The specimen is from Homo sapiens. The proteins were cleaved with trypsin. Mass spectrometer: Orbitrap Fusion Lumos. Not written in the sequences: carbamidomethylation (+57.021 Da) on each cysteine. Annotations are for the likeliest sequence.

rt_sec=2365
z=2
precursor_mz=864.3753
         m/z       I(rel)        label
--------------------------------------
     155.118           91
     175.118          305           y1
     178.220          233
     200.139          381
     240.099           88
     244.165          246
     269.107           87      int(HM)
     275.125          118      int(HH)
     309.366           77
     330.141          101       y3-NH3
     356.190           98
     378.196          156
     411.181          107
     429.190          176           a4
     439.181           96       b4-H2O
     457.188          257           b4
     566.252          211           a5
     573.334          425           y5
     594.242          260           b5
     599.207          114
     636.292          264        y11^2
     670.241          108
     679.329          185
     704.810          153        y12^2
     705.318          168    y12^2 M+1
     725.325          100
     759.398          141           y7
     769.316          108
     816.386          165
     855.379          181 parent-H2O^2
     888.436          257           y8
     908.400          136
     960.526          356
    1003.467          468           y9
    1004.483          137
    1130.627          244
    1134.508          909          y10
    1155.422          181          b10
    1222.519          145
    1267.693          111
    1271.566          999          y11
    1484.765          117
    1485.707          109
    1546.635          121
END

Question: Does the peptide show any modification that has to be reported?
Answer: None.

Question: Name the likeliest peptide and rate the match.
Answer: MSTHHMDEADLLGDR (confidence 99%)

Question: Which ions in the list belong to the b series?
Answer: b4, b5 and b10.

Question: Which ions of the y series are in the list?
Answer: y1, y5, y7, y8, y9, y10, y11 and y12.

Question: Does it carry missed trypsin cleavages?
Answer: None present.

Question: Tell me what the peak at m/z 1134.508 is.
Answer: The peak at m/z 1134.508 is assigned to y10, which represents the last 10 residues (MDEADLLGDR), charge 1+.